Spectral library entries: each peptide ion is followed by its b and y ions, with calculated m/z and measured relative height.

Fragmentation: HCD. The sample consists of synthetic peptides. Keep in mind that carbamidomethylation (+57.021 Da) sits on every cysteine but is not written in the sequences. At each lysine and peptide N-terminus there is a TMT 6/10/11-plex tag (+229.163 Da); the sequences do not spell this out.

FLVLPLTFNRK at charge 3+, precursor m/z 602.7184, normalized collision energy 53
266.69=1(y2++) 376.28=35(y1) 377.24=94(b1) 490.32=100(b2) 532.38=3(y2) 552.84=3(y7++) 589.39=73(b3) 646.42=2(y3) 702.48=26(b4) 793.49=2(y4)
894.54=2(y5) 1007.62=1(y6) 1104.67=6(y7) 1217.76=2(y8) 1316.83=1(y9)

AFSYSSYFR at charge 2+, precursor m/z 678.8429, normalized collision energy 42
175.12=100(y1) 301.21=61(b1) 322.19=16(y2) 448.28=36(b2) 485.25=7(y3) 535.31=61(b3) 572.28=8(y4) 659.31=10(y5) 698.37=30(b4) 785.40=33(b5)
822.38=9(y6) 872.44=27(b6) 909.41=12(y7) 1035.50=4(b7) 1056.48=11(y8)

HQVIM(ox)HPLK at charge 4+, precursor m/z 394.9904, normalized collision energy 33
184.12=12(b1++) 248.15=30(b2++) 293.71=52(y3++) 297.68=18(b3++) 354.22=8(b4++) 362.24=13(y4++) 367.23=42(b1) 376.28=100(y1) 427.74=12(b5++) 435.76=4(y5++)
489.36=50(y2) 492.30=4(y6++) 495.29=24(b2) 541.83=5(y7++) 586.41=57(y3) 594.36=16(b3) 707.44=10(b4) 854.48=7(b5)

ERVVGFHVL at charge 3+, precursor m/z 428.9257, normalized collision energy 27
231.17=10(y2) 258.16=2(b2++) 385.74=2(b5++) 459.27=37(b6++) 515.31=3(b2) 527.80=100(b7++) 577.34=3(b8++) 917.54=5(b6)

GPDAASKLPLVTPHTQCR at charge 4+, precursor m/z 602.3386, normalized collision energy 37
175.12=6(y1) 287.19=4(b1) 335.15=2(y2) 351.16=25(y5++) 399.69=35(y6++) 450.21=4(y7++) 463.21=7(y3) 499.27=23(b3) 543.32=91(b7++) 564.26=35(y4)
570.31=19(b4) 599.86=100(b8++) 604.81=2(y10++) 636.69=2(y15+++) 641.35=7(b5) 648.39=9(b9++) 701.31=17(y5) 704.93=70(b10++) 728.38=2(b6) 754.47=28(b11++)
798.37=60(y6) 804.99=17(b12++) 883.50=1(y13++) 899.42=13(y7) 998.48=6(y8) 1111.57=2(y9) 1208.62=6(y10)

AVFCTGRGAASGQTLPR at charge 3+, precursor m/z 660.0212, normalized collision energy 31
175.12=35(y1) 272.17=36(y2) 301.21=29(b1) 385.26=9(y3) 400.28=29(b2) 415.23=4(y8++) 486.30=9(y4) 511.28=68(b7++) 539.79=8(b8++) 547.34=21(b3)
557.31=4(y11++) 575.31=9(b9++) 585.82=9(y12++) 610.82=13(b10++) 614.36=6(y5) 636.34=17(y13++) 671.38=19(y6) 682.85=16(b12++) 707.37=19(b4) 716.36=9(y14++)
746.88=47(b13++) 758.42=38(y7) 789.89=31(y15++) 797.40=92(b14++) 808.42=13(b5) 829.45=30(y8) 839.43=44(y16++) 853.95=100(b15++) 865.44=12(b6) 900.49=14(y9)
902.47=18(b16++) 957.51=61(y10)

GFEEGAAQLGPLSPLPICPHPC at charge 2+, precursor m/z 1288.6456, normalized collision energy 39
179.05=10(y1) 276.10=100(y2) 287.19=9(b1) 413.16=16(y3) 434.26=11(b2) 510.21=25(y4) 563.30=29(b3) 670.24=14(y5) 692.35=23(b4) 749.37=24(b5)
820.40=42(b6) 880.38=35(y7) 891.44=44(b7) 1019.50=75(b8) 1090.52=9(y9) 1132.58=43(b9) 1177.55=6(y10) 1189.61=49(b10) 1387.69=5(y12) 1399.74=15(b12)
1444.71=7(y13) 1486.77=12(b13)

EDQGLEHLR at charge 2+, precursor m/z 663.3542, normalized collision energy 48
175.12=100(y1) 288.20=19(y2) 359.21=27(b1) 425.26=37(y3) 474.24=73(b2) 519.76=2(b7++) 554.30=4(y4) 602.30=28(b3) 659.32=83(b4) 724.41=5(y6)
772.40=45(b5) 852.47=22(y7) 901.45=37(b6) 967.50=5(y8)

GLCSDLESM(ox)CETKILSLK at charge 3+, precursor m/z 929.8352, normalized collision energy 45
287.19=46(b1) 376.28=50(y1) 400.28=23(b2) 489.36=21(y2) 560.31=17(b3) 576.39=31(y3) 580.41=6(y6++) 630.94=3(y7++) 647.34=8(b4) 689.48=20(y4)
695.46=3(y8++) 762.37=100(b5) 802.56=11(y5) 875.45=20(b6) 1004.49=28(b7) 1091.52=12(b8)

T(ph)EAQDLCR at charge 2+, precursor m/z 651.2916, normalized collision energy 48
175.12=100(y1) 335.15=17(y2) 411.18=10(b1) 448.23=87(y3) 540.23=7(b2) 563.26=10(y4) 691.32=5(y5) 739.32=3(b4) 762.36=20(y6) 854.35=2(b5)
891.40=6(y7)

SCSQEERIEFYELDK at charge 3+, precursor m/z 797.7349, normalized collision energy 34
317.20=13(b1) 376.28=100(y1) 477.23=9(b2) 491.30=22(y2) 553.76=24(b7++) 564.26=7(b3) 604.39=26(y3) 610.30=4(b8++) 674.82=26(b9++) 692.32=14(b4)
721.40=18(y9++) 733.43=19(y4) 748.36=8(b10++) 785.92=52(y10++) 821.37=33(b5) 829.89=7(b11++) 850.44=3(y11++) 894.41=19(b12++) 896.49=13(y5) 914.47=1(y12++)
950.41=10(b6) 950.95=5(b13++) 957.99=5(y13++) 1008.46=37(b14++) 1038.00=5(y14++) 1043.56=12(y6) 1106.51=1(b7) 1172.60=4(y7) 1285.69=3(y8) 1348.64=1(b9)